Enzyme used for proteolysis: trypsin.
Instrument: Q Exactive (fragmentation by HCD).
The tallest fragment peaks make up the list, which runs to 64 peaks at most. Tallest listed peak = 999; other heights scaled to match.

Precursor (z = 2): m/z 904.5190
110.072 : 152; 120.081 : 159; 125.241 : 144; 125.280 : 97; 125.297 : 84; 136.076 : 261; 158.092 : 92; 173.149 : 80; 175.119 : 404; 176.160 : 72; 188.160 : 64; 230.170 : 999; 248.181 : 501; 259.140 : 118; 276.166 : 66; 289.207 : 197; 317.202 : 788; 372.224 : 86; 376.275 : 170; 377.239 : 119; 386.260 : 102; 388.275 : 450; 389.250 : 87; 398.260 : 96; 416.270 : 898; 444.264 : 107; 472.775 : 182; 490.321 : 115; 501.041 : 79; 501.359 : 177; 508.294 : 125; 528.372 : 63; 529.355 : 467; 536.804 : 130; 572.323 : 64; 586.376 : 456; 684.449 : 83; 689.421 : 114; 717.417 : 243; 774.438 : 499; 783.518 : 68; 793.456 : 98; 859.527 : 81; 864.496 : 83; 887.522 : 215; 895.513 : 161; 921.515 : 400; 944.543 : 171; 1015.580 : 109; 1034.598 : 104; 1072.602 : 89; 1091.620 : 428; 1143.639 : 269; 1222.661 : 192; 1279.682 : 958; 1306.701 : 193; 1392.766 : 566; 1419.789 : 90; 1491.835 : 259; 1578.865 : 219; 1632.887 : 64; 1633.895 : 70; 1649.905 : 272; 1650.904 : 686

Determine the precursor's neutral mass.
Subtract 1.00728 from the m/z and multiply the result by 2: 1807.023 Da.

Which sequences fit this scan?
(tmt)-SVIGMGIGAGAYILTR
P(correct): 0.99

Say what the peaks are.
230.170 intact tag | 1279.682 y13 | 416.270 b2 | 317.202 b1 | 1392.766 y14 | 774.438 b6 | 529.355 b3 | 586.376 b4 | 388.275 a2 | 1091.620 y11 | 175.119 y1 | 921.515 y9 | 1143.639 b11 | 136.076 imm Y | 1491.835 y15 | 717.417 b5 | 887.522 b7 | 289.207 a1 | 1306.701 b12 | 1222.661 y12 | 501.359 a3 | 944.543 b8 | 895.513 p-H2O++ | 259.140 y2-NH3 | 689.421 a5 | 1015.580 b9 | 1034.598 y10 | 793.456 y7 | 398.260 b2-H2O | 158.092 y1-NH3 | 1419.789 b13 | 1072.602 b10 | 389.250 y3 | 372.224 y3-NH3 | 864.496 y8 | 859.527 a7 | 276.166 y2

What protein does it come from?
N-myc downstream regulated 1a (NDRG1, A0A8C4ZP27), residues 131 to 146.

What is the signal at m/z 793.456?
That's y7 at m/z 793.456, in other words the last 7 residues (GAYILTR), charge 1+.